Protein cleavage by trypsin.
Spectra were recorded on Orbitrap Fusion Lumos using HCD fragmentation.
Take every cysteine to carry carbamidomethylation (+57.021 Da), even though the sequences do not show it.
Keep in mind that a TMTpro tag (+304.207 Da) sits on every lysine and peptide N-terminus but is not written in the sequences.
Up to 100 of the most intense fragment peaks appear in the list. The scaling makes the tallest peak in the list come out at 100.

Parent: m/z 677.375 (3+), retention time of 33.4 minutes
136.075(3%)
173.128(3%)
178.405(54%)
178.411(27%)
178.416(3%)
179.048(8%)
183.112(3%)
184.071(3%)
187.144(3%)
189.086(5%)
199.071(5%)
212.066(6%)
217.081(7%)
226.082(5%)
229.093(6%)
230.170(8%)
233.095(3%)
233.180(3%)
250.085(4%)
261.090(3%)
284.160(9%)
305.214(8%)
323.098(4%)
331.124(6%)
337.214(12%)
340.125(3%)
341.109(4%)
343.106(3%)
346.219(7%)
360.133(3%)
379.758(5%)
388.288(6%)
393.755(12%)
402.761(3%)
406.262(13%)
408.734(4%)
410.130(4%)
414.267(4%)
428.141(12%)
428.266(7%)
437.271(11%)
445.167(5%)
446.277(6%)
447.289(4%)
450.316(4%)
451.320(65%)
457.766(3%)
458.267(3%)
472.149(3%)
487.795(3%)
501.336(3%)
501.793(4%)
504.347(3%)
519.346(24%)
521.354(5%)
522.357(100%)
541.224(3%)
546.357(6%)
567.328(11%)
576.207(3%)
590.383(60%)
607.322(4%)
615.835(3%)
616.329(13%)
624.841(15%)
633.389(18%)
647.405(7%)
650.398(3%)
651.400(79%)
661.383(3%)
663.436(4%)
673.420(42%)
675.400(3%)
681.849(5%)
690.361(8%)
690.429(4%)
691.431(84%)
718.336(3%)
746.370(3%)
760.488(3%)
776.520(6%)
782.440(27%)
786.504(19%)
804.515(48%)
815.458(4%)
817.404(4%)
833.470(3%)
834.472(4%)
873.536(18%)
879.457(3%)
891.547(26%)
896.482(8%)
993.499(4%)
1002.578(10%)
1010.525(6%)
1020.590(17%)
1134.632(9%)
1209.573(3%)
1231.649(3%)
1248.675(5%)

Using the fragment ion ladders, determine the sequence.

In neutral form, the 3+ precursor at m/z 677.375 has a mass of 2029.103 Da.

y ions read from the C-terminal end; the starting point is water plus a proton (19.018):
y1 451.320: +432.302 = K(+304.21)
y2 522.357: +71.037 = A
y3 651.400: +129.043 = E
y4 782.440: +131.040 = M
y5 896.482: +114.042 = N
y6 1010.525: +114.043 = N
Remaining mass between the last y ion and MH+: 1019.59 = an unassigned stretch

Take a proton (1.007) as the start and read the b series from the N-terminus:
b1 406.262: +405.255 = T with the terminal +304.21
b2 519.346: +113.084 = L/I
b3 590.383: +71.037 = A
b4 691.431: +101.048 = T
b5 804.515: +113.084 = L/I
b6 891.547: +87.032 = S
b7 1020.590: +129.043 = E
b8 1134.632: +114.042 = N
b9 1248.675: +114.043 = N

With a calculated mass of 2029.101 Da, TLATLSENNMEAK is the matched peptide. The masses do not tell L from I, so that choice is not read from the ladders.

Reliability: 99%
Peak identities: 451.320 = y1; 522.357 = y2; 651.400 = y3; 782.440 = y4; 896.482 = y5; 1010.525 = y6; 406.262 = b1; 519.346 = b2; 590.383 = b3; 691.431 = b4; 804.515 = b5; 891.547 = b6; 1020.590 = b7; 1134.632 = b8; 1248.675 = b9; 504.347 = y2-H2O; 633.389 = y3-H2O; 879.457 = y5-NH3; 993.499 = y6-NH3; 1209.573 = y8-NH3; 501.336 = b2-H2O; 673.420 = b4-H2O; 786.504 = b5-H2O; 873.536 = b6-H2O; 1002.578 = b7-H2O; 1231.649 = b9-NH3; 663.436 = a4; 776.520 = a5; 189.086 = SE-CO internal; 199.071 = SE-H2O internal; 217.081 = SE internal; 229.093 = NN internal; 233.095 = ME-CO internal; 261.090 = ME internal; 331.124 = SEN internal; 360.133 = NNM internal; 445.167 = SENN internal; 305.214 = whole tag